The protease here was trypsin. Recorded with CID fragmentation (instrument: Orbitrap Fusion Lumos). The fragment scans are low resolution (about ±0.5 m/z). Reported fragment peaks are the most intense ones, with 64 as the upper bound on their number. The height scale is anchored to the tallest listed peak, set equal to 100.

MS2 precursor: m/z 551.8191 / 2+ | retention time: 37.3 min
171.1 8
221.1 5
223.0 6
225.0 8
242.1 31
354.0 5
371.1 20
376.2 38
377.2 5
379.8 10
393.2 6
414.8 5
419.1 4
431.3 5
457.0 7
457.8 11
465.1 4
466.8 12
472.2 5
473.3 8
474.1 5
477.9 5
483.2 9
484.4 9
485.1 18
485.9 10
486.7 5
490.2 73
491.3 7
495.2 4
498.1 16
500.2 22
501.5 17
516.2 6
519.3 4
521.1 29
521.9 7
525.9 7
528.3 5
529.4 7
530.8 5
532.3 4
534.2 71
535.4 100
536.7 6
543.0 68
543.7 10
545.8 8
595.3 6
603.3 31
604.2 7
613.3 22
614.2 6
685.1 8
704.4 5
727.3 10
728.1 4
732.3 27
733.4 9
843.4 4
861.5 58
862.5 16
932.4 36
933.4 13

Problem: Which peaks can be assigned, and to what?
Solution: y1 +K[TMT6plex] = 376.2, y2 +N = 490.2, y3 +L = 603.3, y4 +E = 732.3, y5 +E = 861.5, y5^2 = 431.3, y6^2 +Q = 495.2, b2 +LQ = 242.1, b3 +E = 371.1, b4 +E = 500.2, b5 +L = 613.3, b6 +N = 727.3, y2-17 = 473.3, y5-18 = 843.4, b2-17 = 225.0, b3-17 = 354.0, b4-17 = 483.2, b5-18 = 595.3, parent-18^2 = 543.0, parent-17^2 = 543.7, y1 iso1 = 377.2, y2 iso1 = 491.3, y3 iso1 = 604.2, b5 iso1 = 614.2, b6 iso1 = 728.1, y4 iso1 = 733.4, y5 iso1 = 862.5

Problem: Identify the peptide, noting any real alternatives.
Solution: LQEELNK[TMT6plex]
Confidence: secure, 98%
Lower-ranked matches: none close